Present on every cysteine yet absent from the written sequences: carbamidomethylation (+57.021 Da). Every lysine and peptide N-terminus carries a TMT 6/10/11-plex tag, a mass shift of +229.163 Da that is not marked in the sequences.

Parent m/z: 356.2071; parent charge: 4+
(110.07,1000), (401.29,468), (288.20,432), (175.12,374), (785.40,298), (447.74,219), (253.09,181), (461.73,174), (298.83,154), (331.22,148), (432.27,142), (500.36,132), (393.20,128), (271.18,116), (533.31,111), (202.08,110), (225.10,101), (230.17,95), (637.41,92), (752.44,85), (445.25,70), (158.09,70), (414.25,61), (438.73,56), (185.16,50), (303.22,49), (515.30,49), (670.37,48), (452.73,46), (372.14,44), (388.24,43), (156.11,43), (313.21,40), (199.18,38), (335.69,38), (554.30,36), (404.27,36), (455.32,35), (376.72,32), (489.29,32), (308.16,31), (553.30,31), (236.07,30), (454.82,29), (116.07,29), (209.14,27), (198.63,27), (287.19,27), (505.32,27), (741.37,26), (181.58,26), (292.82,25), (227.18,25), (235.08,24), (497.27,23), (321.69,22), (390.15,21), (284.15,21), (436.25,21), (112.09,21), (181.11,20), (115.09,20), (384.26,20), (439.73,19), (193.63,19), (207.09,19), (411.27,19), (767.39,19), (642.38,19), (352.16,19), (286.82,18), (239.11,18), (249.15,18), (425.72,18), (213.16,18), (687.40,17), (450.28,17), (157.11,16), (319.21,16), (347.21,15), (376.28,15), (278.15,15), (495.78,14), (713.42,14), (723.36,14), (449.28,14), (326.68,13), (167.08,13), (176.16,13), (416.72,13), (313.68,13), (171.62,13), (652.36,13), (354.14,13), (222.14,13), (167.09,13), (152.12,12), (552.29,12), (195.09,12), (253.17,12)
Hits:
#1 TTTHDHVILR | 0.99
Mods: only the fixed ones
Chemical formula: C59[13C]4H105N18[15N]O18
Calculated mass: 1420.7990 Da
Precursor error: +0.2 ppm
Intensity explained: 76%
Bonds covered: 9 of 9
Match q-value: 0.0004
Specificity: one end was not made by the enzyme
Marked peaks: Imm-H at 110.07 | y_3 at 401.29 | y_2 at 288.20 | y_1 at 175.12 | b_5 at 785.40 | int(HD) at 253.09 | b_6++ at 461.73 | b_1 at 331.22 | b_2 at 432.27 | y_4 at 500.36 | b_5++ at 393.20 | y_2-NH3 at 271.18 | b_3 at 533.31 | int(HD-CO) at 225.10 | intact tag at 230.17 | y_5 at 637.41 | y_6 at 752.44 | y_7++ at 445.25 | y_1-NH3 at 158.09 | b_2-H2O at 414.25 | int(VI-CO) at 185.16 | a_1 at 303.22 | b_3-H2O at 515.30 | b_4 at 670.37 | b_6-H2O++ at 452.73 | int(IL-CO) at 199.18 | b_4++ at 335.69 | a_2 at 404.27 | y_6++ at 376.72 | b_6+++ at 308.16 | a_3 at 505.32 | int(IL) at 227.18 | int(HDH) at 390.15 | y_7-H2O++ at 436.25 | Imm-R-NH3 at 112.09 | y_3-NH3 at 384.26 | b_5-H2O at 767.39 | a_4 at 642.38 | int(DHV) at 352.16 | int(TH) at 239.11 | int(VI) at 213.16 | y_1-H2O at 157.11 | y_5++ at 319.21 | y_8++ at 495.78 | b_4-H2O++ at 326.68 | b_4-H2O at 652.36 | int(THD) at 354.14

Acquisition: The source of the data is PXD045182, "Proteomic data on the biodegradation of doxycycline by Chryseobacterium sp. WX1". Sample from Chryseobacterium sp. P567. The sample: strain: WX1; material: cells; time: 24 h; medium: doxycycline degradation medium. The protease here was trypsin. MS instrument: Orbitrap Exploris 480 | fragmentation: HCD.